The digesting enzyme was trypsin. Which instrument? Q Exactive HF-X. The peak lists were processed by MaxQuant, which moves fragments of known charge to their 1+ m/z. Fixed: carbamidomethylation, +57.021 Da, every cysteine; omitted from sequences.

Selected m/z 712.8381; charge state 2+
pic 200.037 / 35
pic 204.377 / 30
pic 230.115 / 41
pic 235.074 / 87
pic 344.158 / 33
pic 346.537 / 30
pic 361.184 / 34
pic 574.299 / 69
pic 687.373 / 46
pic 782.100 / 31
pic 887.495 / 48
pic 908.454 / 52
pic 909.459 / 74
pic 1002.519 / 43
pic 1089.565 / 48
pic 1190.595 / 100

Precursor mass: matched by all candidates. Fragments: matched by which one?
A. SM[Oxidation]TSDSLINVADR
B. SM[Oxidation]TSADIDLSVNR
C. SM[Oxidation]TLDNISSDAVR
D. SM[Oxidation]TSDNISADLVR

A
Tally of matched b and y ions: 8 for A, 4 for B, 3 for C and 5 for D.

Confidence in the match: 0.99
Annotated peaks: 361.184 (y(3) +ADR), 574.299 (y(5) +NV), 687.373 (y(6) +I), 887.495 (y(8) +SL), 1002.519 (y(9) +D), 1089.565 (y(10) +S), 1190.595 (y(11) +T), 235.074 (b(2) +SM[Oxidation]), 344.158 (y(3)-NH3)